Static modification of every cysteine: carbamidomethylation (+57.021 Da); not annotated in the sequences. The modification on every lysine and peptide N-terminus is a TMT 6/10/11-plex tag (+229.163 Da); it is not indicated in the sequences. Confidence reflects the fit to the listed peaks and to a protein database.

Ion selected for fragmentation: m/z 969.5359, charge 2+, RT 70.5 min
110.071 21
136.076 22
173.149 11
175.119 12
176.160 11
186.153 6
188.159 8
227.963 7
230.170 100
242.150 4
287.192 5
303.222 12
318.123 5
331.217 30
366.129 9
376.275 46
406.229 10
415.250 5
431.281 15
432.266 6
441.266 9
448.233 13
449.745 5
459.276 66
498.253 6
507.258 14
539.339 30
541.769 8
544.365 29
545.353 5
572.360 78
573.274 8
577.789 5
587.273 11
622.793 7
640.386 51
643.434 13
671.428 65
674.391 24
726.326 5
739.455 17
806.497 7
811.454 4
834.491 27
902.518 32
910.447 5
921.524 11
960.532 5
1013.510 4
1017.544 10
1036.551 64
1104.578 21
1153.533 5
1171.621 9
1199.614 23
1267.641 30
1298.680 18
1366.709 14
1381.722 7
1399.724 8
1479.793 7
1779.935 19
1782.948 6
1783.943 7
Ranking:
- TQLVYSDYVTYK (confidence 99%)
Elemental formula: C85[13C]8H142N16[15N]2O26
Calculated mass: 1937.0552 Da
Mass error: +1.1 ppm
Source protein: Tequila, isoform G (teq, Q9VSU2)
Position in protein: 756-767
Order taken from the database: none
Assigned peaks: 136.076 (immonium Y); 230.170 (whole tag); 242.150 (internal-QL); 303.222 (a1); 331.217 (b1); 366.129 (internal-YSD); 376.275 (y1); 431.281 (a2); 441.266 (b2-H2O); 459.276 (b2); 539.339 (y2); 544.365 (a3); 572.360 (b3); 640.386 (y3); 643.434 (a4); 671.428 (b4); 739.455 (y4); 806.497 (a5); 834.491 (b5); 902.518 (y5); 921.524 (b6); 960.532 (p-H2O²⁺); 1017.544 (y6); 1036.551 (b7); 1104.578 (y7); 1171.621 (a8); 1199.614 (b8); 1267.641 (y8); 1298.680 (b9); 1366.709 (y9); 1381.722 (b10-H2O); 1399.724 (b10); 1479.793 (y10)

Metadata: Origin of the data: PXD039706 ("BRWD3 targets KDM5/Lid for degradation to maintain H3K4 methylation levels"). The sample was prepared from Drosophila melanogaster. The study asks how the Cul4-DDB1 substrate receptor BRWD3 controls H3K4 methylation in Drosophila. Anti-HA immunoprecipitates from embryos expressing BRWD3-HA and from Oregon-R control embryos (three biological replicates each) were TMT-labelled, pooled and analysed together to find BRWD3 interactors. The sample: material: embryos; time: 18-24 h after egg laying; extract: anti-HA immunoprecipitation; mixed conditions: BRWD3-HA IP and Oregon-R control IP, 3 replicates each. The peptides come from proteins digested with trypsin. The peptide ions were fragmented by HCD; the mass spectrometer was Orbitrap Fusion.